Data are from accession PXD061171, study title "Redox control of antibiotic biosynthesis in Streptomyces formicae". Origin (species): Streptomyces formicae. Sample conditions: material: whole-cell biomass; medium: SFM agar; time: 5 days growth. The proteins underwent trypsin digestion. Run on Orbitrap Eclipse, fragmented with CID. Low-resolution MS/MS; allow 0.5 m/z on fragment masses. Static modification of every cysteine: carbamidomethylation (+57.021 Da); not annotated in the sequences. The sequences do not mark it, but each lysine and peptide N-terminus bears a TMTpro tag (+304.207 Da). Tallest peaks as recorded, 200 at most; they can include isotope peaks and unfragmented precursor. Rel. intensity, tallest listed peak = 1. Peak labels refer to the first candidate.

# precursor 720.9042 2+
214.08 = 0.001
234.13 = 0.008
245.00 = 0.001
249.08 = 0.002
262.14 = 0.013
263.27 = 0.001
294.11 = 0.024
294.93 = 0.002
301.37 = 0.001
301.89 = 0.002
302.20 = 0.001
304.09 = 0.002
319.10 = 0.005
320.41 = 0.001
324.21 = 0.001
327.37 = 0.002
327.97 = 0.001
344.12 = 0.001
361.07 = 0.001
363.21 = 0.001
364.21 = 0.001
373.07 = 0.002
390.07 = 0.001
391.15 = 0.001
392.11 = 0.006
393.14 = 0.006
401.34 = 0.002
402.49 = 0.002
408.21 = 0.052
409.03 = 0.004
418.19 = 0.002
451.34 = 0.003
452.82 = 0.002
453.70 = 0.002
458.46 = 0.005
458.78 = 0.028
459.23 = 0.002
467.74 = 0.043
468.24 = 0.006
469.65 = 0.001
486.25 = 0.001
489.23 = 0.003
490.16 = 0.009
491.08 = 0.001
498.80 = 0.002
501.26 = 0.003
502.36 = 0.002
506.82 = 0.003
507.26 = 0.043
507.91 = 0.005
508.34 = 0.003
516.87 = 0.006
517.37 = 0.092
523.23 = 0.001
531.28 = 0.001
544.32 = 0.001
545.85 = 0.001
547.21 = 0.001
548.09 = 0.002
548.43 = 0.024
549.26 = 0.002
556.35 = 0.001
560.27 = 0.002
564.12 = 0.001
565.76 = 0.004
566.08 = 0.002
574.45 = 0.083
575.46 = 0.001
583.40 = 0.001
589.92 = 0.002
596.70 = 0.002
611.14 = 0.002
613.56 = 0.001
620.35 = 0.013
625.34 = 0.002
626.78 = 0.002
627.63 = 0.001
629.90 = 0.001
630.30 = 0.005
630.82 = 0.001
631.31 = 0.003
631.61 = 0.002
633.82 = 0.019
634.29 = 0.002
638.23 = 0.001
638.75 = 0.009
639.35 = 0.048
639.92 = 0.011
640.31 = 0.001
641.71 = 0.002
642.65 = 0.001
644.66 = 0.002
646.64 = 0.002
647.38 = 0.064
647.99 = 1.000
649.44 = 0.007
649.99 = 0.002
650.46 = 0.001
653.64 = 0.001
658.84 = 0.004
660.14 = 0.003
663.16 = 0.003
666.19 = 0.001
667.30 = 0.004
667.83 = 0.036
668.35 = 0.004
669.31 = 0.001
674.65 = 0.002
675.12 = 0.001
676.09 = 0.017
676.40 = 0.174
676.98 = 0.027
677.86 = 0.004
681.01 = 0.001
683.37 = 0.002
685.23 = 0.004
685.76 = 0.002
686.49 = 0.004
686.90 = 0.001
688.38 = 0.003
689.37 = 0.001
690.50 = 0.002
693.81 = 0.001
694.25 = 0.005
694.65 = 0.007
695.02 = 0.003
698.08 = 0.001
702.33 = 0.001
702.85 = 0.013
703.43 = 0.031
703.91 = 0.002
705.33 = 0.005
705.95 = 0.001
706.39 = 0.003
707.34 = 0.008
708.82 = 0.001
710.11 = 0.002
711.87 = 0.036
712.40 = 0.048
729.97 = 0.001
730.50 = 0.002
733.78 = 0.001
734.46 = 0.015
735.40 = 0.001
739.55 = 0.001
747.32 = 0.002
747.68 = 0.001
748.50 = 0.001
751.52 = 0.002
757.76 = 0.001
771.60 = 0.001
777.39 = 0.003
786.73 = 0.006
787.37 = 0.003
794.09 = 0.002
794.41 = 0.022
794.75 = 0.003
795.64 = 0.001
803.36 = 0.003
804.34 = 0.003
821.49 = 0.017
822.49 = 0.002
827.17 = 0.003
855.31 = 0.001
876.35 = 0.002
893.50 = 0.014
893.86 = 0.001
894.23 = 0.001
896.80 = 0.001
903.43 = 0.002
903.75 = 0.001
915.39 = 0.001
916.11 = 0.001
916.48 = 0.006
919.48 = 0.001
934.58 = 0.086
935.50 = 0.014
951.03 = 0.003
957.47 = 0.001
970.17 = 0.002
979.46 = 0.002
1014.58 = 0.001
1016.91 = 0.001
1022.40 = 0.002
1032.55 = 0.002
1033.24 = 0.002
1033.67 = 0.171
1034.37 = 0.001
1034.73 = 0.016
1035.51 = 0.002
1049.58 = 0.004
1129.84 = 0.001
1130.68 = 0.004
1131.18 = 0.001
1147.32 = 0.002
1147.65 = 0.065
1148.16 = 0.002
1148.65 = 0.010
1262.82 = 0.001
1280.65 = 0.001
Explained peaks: [(294.11, "y3"), (408.21, "y4"), (507.26, "y5"), (794.41, "y8"), (548.43, "b3"), (647.38, "b4"), (934.58, "b7"), (1033.67, "b8"), (1147.65, "b9"), (711.87, "precursor-18^2+"), (409.03, "y4 isotope"), (549.26, "b3 isotope"), (935.50, "b7 isotope")]
Assignment: SGVVSSIVNFGA
Confidence: 99%
Alternatives: none close
Formula: C58[13C]7H106N14[15N]2O20
Calculated mass: 1439.7945 Da
Error: -0.4 ppm
Bonds covered: 5 of 11
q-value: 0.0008
Neutral mass: 1439.794 Da
Order not fixed by the main ion series: S1-V3, S5-I7, F10-A12